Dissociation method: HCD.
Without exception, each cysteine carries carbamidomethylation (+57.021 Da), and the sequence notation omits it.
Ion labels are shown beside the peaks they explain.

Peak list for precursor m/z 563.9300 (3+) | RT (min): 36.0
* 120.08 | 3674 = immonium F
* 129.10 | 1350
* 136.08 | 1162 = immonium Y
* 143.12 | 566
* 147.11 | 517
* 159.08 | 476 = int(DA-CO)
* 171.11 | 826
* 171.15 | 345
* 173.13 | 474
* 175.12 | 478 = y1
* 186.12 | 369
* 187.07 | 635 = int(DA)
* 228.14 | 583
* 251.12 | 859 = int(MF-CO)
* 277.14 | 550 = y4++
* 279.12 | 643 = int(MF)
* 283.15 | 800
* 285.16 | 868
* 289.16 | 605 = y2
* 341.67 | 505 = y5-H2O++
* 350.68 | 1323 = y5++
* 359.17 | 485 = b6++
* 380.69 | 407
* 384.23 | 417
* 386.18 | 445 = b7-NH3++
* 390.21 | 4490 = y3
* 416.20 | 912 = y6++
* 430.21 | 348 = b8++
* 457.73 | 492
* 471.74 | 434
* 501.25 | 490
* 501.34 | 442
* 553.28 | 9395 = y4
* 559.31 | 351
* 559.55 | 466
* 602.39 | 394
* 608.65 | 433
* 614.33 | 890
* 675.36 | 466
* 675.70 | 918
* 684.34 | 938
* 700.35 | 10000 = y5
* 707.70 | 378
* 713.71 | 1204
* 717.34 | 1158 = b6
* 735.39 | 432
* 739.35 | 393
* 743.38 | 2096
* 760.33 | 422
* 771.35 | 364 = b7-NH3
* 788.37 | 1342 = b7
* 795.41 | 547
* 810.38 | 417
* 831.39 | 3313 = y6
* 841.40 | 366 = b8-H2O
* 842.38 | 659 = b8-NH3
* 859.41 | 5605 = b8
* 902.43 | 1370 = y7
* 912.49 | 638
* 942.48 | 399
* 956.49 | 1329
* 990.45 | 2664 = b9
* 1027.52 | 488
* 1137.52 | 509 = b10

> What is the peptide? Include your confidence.
1. VKEMNDAAMFYTNR (fairly confident)
2. KVEMNDAAMFYTNR (doubtful)